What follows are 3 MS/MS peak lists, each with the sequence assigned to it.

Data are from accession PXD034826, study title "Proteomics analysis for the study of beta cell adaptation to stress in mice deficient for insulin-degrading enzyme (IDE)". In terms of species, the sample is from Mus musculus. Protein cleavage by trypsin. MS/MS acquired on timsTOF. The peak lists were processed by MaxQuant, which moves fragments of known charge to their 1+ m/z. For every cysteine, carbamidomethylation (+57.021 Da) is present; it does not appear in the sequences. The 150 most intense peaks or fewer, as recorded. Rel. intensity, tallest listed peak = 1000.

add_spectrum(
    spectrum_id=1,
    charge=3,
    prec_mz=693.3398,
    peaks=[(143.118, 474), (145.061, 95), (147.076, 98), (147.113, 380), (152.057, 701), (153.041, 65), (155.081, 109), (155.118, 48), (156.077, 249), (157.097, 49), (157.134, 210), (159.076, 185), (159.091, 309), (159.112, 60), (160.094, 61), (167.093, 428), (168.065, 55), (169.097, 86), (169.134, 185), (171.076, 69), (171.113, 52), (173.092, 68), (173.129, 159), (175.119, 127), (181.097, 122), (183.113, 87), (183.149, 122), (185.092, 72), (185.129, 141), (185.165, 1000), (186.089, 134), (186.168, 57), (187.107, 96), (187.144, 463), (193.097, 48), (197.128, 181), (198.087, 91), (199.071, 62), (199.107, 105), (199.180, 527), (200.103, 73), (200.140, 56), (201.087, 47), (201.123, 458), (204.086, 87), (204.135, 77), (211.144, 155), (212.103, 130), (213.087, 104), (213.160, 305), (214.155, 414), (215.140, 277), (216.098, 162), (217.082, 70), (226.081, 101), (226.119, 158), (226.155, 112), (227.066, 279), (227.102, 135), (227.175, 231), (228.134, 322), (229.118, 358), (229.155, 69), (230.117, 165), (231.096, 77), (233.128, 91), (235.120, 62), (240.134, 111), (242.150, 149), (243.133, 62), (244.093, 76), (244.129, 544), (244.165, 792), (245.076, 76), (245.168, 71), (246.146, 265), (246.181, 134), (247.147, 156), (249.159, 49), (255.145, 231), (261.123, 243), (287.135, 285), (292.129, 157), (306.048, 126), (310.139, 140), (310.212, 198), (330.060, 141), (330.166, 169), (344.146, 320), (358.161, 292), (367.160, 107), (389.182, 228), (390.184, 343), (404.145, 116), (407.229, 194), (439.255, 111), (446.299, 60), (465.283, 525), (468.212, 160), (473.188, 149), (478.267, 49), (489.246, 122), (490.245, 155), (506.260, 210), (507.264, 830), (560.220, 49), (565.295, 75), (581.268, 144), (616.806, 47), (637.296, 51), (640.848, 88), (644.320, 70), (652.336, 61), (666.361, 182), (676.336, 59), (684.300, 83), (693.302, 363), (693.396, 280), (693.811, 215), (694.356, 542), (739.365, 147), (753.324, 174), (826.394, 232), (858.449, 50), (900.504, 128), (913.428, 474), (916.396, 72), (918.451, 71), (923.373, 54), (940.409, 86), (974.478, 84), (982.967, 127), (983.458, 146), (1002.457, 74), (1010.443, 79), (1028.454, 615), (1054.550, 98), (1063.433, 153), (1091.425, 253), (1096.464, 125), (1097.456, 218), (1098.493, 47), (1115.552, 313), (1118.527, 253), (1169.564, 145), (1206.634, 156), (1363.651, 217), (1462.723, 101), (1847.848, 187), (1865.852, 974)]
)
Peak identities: 147.113 -> y(1), 185.165 -> a(2), 186.168 -> a(2) 13C, 213.160 -> b(2), 215.140 -> y(4)-NH3 2+, 229.155 -> y(2)-NH3, 246.181 -> y(2), 446.299 -> y(4), 982.967 -> y(18) 2+, 1054.550 -> y(9), 1169.564 -> y(10), 1363.651 -> y(12), 1462.723 -> y(13), 1847.848 -> y(17)-H2O, 1865.852 -> y(17)
Sequences that fit:
  IVSSNDVGHDEYSTQSLVK: probable
Calculated mass: 2076.9964 Da

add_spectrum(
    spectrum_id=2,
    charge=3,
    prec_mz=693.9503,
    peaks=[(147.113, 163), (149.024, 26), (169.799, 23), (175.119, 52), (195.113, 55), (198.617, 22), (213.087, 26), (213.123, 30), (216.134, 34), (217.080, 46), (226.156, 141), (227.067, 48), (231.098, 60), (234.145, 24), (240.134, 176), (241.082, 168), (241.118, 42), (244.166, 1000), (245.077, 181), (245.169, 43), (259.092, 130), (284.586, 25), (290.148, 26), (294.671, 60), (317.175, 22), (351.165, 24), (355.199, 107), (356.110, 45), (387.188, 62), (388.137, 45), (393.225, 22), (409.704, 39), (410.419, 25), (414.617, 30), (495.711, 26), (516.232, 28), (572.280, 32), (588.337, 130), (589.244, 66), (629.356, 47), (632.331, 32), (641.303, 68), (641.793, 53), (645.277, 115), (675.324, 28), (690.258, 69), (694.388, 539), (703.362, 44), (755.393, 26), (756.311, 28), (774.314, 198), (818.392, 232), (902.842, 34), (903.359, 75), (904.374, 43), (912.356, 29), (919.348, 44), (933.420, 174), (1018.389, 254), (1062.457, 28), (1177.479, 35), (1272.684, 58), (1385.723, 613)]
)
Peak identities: 147.113 -> y(1), 216.134 -> int. SK, 217.080 -> int. ED-CO, 226.156 -> y(2)-H2O, 227.067 -> int. ED-H2O, 231.098 -> int. EE-CO, 240.134 -> b(2)-H2O, 241.082 -> int. EE-H2O, 241.118 -> b(2)-NH3, 244.166 -> y(2), 245.077 -> int. ED, 245.169 -> y(2) 13C, 259.092 -> int. EE, 294.671 -> y(5) 2+, 355.199 -> y(3)-H2O, 387.188 -> b(3), 388.137 -> int. EEE, 409.704 -> y(7) 2+, 516.232 -> b(4), 588.337 -> y(5), 589.244 -> y(10) 2+, 645.277 -> b(5), 703.362 -> y(6), 756.311 -> b(6)-H2O, 774.314 -> b(6), 818.392 -> y(7), 902.842 -> y(15)-H2O 2+, 903.359 -> b(7), 933.420 -> y(8), 1018.389 -> b(8), 1062.457 -> y(9), 1177.479 -> y(10)
Sequences that fit:
  KEEEEEEDEDDDSKEPK: confident
Calculated mass: 2078.8288 Da

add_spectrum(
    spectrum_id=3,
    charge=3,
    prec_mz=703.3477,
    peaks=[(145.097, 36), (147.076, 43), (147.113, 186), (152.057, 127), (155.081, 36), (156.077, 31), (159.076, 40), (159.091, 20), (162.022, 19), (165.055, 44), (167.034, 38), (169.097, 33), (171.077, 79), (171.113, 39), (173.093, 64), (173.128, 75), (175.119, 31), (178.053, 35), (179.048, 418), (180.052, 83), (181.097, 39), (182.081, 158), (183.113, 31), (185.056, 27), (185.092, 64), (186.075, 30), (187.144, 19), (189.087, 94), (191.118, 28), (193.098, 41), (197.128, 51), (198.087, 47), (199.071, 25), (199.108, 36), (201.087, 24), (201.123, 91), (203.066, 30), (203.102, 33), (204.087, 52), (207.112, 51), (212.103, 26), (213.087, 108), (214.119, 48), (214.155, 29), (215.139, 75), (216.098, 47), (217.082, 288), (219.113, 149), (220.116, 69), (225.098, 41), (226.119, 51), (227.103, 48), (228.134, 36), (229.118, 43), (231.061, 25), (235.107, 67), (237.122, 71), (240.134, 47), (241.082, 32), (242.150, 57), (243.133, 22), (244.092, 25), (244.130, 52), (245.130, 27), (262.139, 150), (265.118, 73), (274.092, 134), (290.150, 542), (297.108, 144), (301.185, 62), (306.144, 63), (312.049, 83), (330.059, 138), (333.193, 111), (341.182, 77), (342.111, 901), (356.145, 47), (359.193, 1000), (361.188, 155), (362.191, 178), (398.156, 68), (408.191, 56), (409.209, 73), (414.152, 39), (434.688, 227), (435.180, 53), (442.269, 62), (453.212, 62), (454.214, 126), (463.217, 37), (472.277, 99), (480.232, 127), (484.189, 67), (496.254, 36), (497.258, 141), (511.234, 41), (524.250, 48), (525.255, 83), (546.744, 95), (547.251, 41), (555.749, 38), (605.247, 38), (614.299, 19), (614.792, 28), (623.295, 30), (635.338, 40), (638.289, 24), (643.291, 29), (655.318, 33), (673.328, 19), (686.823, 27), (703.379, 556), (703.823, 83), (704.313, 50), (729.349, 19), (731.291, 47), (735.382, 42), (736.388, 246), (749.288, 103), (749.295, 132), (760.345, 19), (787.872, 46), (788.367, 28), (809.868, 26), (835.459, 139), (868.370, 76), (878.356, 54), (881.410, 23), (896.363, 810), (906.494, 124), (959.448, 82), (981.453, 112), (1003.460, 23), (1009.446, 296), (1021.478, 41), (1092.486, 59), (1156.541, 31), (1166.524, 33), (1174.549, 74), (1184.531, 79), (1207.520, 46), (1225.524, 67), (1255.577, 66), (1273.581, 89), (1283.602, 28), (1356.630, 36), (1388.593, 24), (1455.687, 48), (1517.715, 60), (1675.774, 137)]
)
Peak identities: 145.097 -> a(2), 147.113 -> y(1), 155.081 -> b(2)-H2O, 173.093 -> b(2), 244.130 -> y(2)-H2O, 262.139 -> y(2), 341.182 -> y(3)-H2O, 359.193 -> y(3), 453.212 -> int. TVHD, 472.277 -> y(4), 496.254 -> a(5), 511.234 -> b(10)-H2O 2+, 524.250 -> b(5), 635.338 -> y(5), 638.289 -> b(6), 686.823 -> b(13) 2+, 736.388 -> y(6), 835.459 -> y(7), 881.410 -> b(8), 906.494 -> y(8), 1021.478 -> b(10)-H2O, 1184.531 -> b(11)-H2O, 1255.577 -> b(12)-H2O, 1273.581 -> b(12), 1455.687 -> b(14)-H2O
Sequences that fit:
  ATVHDNKDGTYAVTYIPDK: confident
Calculated mass: 2107.0222 Da